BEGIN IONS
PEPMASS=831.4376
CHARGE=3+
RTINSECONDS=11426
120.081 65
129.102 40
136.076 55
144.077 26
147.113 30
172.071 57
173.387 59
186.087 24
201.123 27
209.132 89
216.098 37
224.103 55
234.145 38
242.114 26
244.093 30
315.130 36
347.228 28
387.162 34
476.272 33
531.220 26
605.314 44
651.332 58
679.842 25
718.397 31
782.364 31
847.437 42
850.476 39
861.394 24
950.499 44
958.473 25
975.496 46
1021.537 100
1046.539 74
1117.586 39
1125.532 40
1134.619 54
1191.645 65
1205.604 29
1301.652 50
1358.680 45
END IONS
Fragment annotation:
147.11,y_1+ +K
234.15,y_2+ +S
347.23,y_3+ +L
476.27,y_4+ +E
605.31,y_5+ +E
718.40,y_6+ +L
847.44,y_7+ +E
975.50,y_8+ +Q
1046.54,y_9+ +A
1301.65,y_12+ +PSA
651.33,y_12++
1358.68,y_13+ +G
679.84,y_13++
172.07,b_1+ +[+43.0058]-Q
387.16,b_4+ +SGA
950.50,b_9+
1021.54,b_10+ +A
1134.62,b_11+ +L
1191.65,b_12+ +G
129.10,y_1-H2O+
958.47,y_8-NH3+
144.08,a_1+
201.12,internal-TV
216.10,internal-SGA
224.10,internal-GPS-H2O
242.11,internal-GPS
Suggested sequence: [+43.0058]-QSGAIIHTVALGPSAAQELEELSK
Match probability: 85%
Alternative assignments: nothing close
Mods: carbamylation on the N-terminus | Formula: C107H178N30O38 | Precursor mass error: -0.3 ppm | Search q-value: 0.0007 | Observed mass: 2491.291 Da

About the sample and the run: Sample details: organism: human gut microbiota; material: fecal microbes (stool). Digested with trypsin. Mass spectrometer Orbitrap Fusion, fragmentation HCD.